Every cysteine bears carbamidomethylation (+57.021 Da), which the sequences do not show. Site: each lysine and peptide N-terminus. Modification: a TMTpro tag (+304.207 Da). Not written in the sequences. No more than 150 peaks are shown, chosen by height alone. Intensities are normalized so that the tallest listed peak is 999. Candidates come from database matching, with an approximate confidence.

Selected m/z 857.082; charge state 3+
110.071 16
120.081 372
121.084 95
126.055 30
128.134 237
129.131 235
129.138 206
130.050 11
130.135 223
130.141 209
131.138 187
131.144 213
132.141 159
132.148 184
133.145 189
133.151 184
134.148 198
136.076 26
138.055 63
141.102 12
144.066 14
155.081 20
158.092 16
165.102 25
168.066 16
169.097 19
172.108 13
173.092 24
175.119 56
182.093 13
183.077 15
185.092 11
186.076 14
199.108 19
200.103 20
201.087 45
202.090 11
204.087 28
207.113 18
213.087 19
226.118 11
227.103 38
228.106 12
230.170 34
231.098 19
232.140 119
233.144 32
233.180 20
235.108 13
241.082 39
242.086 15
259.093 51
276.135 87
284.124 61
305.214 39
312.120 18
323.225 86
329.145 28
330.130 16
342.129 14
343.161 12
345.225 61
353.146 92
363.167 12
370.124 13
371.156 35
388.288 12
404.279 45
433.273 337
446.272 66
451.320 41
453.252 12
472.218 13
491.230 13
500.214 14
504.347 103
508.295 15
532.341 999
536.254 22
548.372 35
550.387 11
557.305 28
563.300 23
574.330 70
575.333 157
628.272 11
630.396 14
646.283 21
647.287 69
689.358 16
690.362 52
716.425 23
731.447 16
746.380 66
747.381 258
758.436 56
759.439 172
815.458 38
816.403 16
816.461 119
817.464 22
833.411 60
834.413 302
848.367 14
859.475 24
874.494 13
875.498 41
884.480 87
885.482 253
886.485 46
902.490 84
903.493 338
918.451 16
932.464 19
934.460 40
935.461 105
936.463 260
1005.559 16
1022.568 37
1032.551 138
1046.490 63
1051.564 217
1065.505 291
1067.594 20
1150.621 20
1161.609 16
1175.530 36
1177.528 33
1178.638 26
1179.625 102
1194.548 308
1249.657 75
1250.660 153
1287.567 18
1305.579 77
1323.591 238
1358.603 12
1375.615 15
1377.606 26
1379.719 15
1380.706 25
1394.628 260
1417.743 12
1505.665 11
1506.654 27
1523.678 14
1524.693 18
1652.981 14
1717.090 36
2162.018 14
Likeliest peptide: QVPEGSFQAEEETSGDQTLGR
Match probability: 0.99
Modified residues: only the fixed ones | Chemical formula: C101[13C]7H170N28[15N]2O42 | Explained intensity: 47% | From protein: NADH:ubiquinone oxidoreductase subunit V3 (Ndufv3, G3V644) | Species: Rattus norvegicus
Labelled peaks: 532.341 (b2), 120.081 (imm. F), 433.273 (b1), 128.134 (reporter), 129.131 (reporter), 130.135 (reporter), 131.144 (reporter), 130.141 (reporter), 129.138 (reporter), 134.148 (reporter), 133.145 (reporter), 131.138 (reporter), 132.148 (reporter), 133.151 (reporter), 132.141 (reporter), 232.140 (y2), 504.347 (a2), 121.084 (imm. F 13C), 884.480 (b6-H2O), 902.490 (b6), 574.330 (y5), 746.380 (y7), 446.272 (y4), 284.124 (int(PEG)), 345.225 (y3), 833.411 (y8), 758.436 (b4), 175.119 (y1), 934.460 (y9), 305.214 (intact tag), 815.458 (b5), 371.156 (int(PEGS)), 233.144 (y2 13C), 329.145 (int(QAE)), 557.305 (y5-NH3), 646.283 (int(PEGSFQ)), 312.120 (int(AEE-H2O)), 330.130 (int(AEE)), 158.092 (y1-NH3), 689.358 (y6), 874.494 (a6), 363.167 (int(SFQ))

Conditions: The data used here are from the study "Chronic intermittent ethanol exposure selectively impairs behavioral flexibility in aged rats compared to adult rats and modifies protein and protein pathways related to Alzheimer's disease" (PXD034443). Sample origin: Rattus norvegicus. The sample: material: hippocampus; time: aged (70 weeks old at start); tmt mix: ethanol gavage and water gavage rats; fraction: 5. The protease here was trypsin. Data were collected on Q Exactive HF.